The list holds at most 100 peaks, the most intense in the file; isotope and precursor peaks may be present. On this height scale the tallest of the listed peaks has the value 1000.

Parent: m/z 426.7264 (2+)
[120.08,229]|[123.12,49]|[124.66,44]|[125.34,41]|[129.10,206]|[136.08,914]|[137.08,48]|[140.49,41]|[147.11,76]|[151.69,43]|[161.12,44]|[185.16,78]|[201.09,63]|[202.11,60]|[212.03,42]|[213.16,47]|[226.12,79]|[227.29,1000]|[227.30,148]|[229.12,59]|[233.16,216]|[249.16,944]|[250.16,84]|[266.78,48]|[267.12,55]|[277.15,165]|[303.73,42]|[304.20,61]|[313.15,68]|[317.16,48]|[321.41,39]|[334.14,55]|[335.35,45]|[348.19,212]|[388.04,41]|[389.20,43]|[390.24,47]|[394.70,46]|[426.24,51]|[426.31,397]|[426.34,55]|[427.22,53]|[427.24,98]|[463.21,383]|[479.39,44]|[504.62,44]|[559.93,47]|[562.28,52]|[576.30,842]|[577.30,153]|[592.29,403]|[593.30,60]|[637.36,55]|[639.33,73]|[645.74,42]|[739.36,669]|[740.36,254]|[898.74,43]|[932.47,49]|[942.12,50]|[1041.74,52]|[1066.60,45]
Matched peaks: y1 = 147.11; y3 = 348.19; y4 = 463.21; y5 = 576.30; y6 = 739.36; b2 = 277.15; b3 = 390.24; b5 = 592.29; y1-H2O = 129.10; a2 = 249.16; LD internal = 229.12; Imm-Y = 136.08; Imm-Y iso1 = 137.08; a2 iso1 = 250.16; y5 iso1 = 577.30; b5 iso1 = 593.30; y6 iso1 = 740.36
Sequence: LYLDSNK [near certain, 99%]
Modifications: none | Bonds covered: 6 of 6 | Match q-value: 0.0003 | Protein: Prolargin (PRELP, P51888) | Location: 247-253 | Observed mass: 851.438 Da | Termini: one end was not made by the enzyme

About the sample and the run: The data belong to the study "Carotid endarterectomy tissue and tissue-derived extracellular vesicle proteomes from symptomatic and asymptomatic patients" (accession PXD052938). Sample origin: Homo sapiens. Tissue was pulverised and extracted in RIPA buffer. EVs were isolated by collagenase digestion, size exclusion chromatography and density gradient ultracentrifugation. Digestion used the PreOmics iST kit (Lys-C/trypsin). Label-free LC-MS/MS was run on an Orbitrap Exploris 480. Protease: trypsin. Fragmentation was carried out by HCD, with Orbitrap Exploris 480 as the instrument.